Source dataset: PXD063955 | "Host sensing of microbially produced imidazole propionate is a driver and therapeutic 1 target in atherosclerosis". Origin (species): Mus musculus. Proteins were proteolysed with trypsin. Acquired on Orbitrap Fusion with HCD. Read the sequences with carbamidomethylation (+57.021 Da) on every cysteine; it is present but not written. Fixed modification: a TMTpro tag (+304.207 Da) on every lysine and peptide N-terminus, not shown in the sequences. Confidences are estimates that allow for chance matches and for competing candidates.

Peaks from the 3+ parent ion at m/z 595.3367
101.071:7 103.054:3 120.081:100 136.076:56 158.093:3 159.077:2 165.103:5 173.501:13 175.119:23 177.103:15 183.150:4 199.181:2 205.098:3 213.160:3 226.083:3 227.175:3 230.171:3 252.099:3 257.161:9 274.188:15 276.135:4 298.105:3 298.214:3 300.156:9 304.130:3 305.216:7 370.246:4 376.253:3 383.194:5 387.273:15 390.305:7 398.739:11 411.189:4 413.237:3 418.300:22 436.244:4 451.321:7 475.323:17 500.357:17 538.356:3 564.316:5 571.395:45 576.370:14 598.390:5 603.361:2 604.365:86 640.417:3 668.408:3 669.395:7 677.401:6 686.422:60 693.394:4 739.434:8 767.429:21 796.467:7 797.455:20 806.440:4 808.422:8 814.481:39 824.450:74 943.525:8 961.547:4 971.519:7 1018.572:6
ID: LGEYGFQNALIVR
How sure: moderate, 80%
Not ruled out: LGEYGFQNAILVR [very weak, 10%]
Observed mass: 1782.988 Da
Annotation, assuming the first:
y(1)+ +R: 175.119
y(2)+ +V: 274.188
y(3)+ +I: 387.273
y(4)+ +L: 500.357
y(5)+ +A: 571.395
b(1)+ +L: 418.300
b(2)+ +G: 475.323
b(3)+ +E: 604.365
b(4)+ +Y: 767.429
b(5)+ +G: 824.450
b(6)+ +F: 971.519
y(1)-NH3+: 158.093
y(2)-NH3+: 257.161
y(3)-NH3+: 370.246
y(6)-NH3+: 668.408
y(7)-NH3+: 796.467
y(7)-NH3++: 398.739
b(5)-H2O+: 806.440
a(1)+: 390.305
a(3)+: 576.370
a(4)+: 739.434
a(6)+: 943.525
int. GF-CO: 177.103
int. LI-CO: 199.181
int. GF: 205.098
int. IV: 213.160
int. LI: 227.175
int. FQ: 276.135
int. ALI: 298.214
immonium Q: 101.071
immonium F: 120.081
immonium Y: 136.076
tag ion: 305.216